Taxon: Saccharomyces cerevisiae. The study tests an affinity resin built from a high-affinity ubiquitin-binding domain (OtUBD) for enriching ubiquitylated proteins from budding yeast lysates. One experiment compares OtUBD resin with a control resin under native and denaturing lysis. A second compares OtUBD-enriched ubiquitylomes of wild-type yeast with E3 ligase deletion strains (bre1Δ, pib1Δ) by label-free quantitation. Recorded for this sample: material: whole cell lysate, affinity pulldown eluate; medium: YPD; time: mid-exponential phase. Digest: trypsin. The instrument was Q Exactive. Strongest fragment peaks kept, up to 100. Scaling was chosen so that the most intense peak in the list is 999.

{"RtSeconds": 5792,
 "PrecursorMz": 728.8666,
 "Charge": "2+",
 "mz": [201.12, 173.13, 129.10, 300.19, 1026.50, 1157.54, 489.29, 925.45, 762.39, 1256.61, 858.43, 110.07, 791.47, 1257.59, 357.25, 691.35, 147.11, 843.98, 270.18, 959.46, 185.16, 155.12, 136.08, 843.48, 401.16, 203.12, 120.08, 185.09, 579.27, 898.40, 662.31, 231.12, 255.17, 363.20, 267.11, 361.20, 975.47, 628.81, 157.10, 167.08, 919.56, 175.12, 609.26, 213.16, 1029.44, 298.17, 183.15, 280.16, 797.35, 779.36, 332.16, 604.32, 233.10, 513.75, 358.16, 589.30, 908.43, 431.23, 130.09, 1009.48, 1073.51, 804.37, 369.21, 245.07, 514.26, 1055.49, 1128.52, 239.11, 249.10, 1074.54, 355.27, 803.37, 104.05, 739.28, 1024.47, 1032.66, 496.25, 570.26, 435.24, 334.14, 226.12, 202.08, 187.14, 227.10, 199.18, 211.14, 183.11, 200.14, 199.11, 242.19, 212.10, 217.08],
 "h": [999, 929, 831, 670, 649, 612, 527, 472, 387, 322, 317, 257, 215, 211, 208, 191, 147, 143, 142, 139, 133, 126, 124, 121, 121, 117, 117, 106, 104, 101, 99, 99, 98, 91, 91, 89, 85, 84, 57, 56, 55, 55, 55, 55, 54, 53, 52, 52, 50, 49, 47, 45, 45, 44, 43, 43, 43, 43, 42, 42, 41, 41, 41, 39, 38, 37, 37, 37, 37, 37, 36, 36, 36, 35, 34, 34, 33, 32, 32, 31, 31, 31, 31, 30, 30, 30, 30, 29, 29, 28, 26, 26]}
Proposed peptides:
- SIVMTYASDWRK (very high)
Molecular formula: C65H101N17O19S | Share of listed intensity explained: 64% | Bonds covered: 9 of 11 | Taxon: Saccharomyces cerevisiae | Stretches of unproven order: S1-I2, W10-R11
Annotation: 104.05 imm M, 129.10 y1-H2O, 130.09 y1-NH3, 136.08 imm Y, 147.11 y1, 173.13 a2, 183.11 b2-H2O, 185.16 int(IV-CO), 201.12 b2, 203.12 int(VM-CO), 213.16 int(IV), 231.12 int(VM), 233.10 int(MT), 300.19 b3, 332.16 int(VMT), 431.23 b4, 489.29 y3, 513.75 y8^2+, 570.26 y9-H2O^2+, 579.27 y9^2+, 604.32 y4, 628.81 y10^2+, 691.35 y5, 762.39 y6, 908.43 y7-NH3, 925.45 y7, 1009.48 y8-NH3, 1026.50 y8, 1157.54 y9, 1256.61 y10